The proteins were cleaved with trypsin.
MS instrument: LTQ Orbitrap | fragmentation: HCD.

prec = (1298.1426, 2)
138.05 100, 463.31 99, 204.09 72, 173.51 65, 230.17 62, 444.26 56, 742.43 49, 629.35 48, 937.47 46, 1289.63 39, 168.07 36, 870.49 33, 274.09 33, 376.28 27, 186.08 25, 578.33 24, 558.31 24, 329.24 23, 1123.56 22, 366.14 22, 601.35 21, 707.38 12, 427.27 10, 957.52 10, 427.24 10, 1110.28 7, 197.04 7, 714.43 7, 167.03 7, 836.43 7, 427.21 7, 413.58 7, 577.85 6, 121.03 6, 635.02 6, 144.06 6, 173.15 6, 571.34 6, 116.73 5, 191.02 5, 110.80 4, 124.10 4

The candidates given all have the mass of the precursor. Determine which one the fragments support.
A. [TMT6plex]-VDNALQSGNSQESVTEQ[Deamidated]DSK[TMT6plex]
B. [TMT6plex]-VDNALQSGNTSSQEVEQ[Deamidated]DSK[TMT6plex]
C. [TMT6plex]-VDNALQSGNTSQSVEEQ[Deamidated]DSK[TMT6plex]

Candidate A. Tally of matched b and y ions: 14 for A, 12 for B and 12 for C.

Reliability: 99%
Fragment assignments: {"cleaved tag": 230.17, "b1": 329.24, "y1": 376.28, "b2": 444.26, "y2": 463.31, "b3": 558.31, "y3": 578.33, "a4": 601.35, "b4": 629.35, "y4": 707.38, "a5": 714.43, "b5": 742.43, "y5": 836.43, "b6": 870.49, "y6": 937.47, "b7": 957.52, "y8": 1123.56, "precursor-NH3++": 1289.63}